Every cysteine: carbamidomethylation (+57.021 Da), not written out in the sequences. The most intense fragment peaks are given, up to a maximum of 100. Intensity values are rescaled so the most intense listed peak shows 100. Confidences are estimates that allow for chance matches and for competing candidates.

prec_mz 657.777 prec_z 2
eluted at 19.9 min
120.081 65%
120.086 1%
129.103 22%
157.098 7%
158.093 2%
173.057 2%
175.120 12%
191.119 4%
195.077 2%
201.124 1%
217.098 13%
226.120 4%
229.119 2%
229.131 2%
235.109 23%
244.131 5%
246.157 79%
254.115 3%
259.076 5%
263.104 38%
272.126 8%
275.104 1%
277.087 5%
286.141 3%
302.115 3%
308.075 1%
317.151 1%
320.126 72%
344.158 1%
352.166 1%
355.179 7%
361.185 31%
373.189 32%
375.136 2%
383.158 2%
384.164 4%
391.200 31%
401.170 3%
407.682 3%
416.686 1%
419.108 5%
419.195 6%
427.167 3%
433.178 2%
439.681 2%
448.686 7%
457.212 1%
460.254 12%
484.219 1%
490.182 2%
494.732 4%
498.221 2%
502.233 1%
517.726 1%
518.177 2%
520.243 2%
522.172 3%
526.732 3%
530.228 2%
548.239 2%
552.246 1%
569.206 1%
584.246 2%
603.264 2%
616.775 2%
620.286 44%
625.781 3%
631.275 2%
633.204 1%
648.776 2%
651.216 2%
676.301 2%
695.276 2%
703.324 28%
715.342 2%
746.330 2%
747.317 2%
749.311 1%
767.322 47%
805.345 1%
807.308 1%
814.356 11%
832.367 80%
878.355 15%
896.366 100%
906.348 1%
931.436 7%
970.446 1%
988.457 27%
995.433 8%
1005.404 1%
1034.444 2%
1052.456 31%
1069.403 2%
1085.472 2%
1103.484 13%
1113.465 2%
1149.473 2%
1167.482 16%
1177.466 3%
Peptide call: FN[+0.9840]GVEM[+15.9949]CVDAR 0.99
Mods: deamidation on N2 and oxidation on M6; Calculated monoisotopic mass: 1313.5380 Da; Matched intensity: 88%; Taxon: Homo sapiens; Order not fixed by the main ion series: none
Fragment annotation: 120.081 -> imm(F); 129.103 -> int. GV-CO; 157.098 -> int. GV; 158.093 -> y1-NH3; 173.057 -> int. N[+0.9840]G; 175.120 -> y1; 201.124 -> int. VE-CO; 229.119 -> int. VE; 229.131 -> y2-NH3; 235.109 -> a2; 246.157 -> y2; 259.076 -> int. EM[+15.9949]-H2O; 263.104 -> b2; 272.126 -> int. N[+0.9840]GV; 277.087 -> int. EM[+15.9949]; 286.141 -> int. GVE; 302.115 -> b3-H2O; 308.075 -> int. M[+15.9949]C; 320.126 -> b3; 344.158 -> y3-NH3; 352.166 -> y6-CH4SO 2+; 361.185 -> y3; 375.136 -> int. CVD; 384.164 -> y6 2+; 391.200 -> a4; 401.170 -> int. N[+0.9840]GVE; 416.686 -> y7-CH4SO 2+; 419.195 -> b4; 433.178 -> int. GVEM[+15.9949]; 439.681 -> y7-H2O 2+; 448.686 -> y7 2+; 460.254 -> y4; 494.732 -> y9-CH4SO 2+; 498.221 -> y8 2+; 517.726 -> y9-H2O 2+; 520.243 -> a5; 522.172 -> int. M[+15.9949]CVD; 526.732 -> y9 2+; 530.228 -> b5-H2O; 548.239 -> b5; 552.246 -> y10-CH4SO 2+; 584.246 -> y10 2+; 603.264 -> y5-NH3; 620.286 -> y5; 625.781 -> parent-CH4SO 2+; 631.275 -> b6-CH4SO; 648.776 -> parent-H2O 2+; 695.276 -> b6; 703.324 -> y6-CH4SO; 749.311 -> y6-H2O; 767.322 -> y6; 832.367 -> y7-CH4SO; 878.355 -> y7-H2O; 896.366 -> y7; 931.436 -> y8-CH4SO; 988.457 -> y9-CH4SO; 995.433 -> y8; 1005.404 -> b9-CH4SO; 1034.444 -> y9-H2O; 1052.456 -> y9; 1069.403 -> b9; 1103.484 -> y10-CH4SO; 1149.473 -> y10-H2O; 1167.482 -> y10

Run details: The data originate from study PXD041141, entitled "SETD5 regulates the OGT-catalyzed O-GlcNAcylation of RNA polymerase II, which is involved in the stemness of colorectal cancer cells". Organism: Homo sapiens. Sample conditions: material: cells; genotype: overexpression of Flag-tagged SETD5 and OGT; treatment: Thiamet-G (OGA inhibitor); extract: anti-FLAG immunoprecipitation, SETD5 gel band in-gel tryptic digest. Protein digestion was performed with trypsin. Run on Orbitrap Fusion Lumos, fragmented with HCD.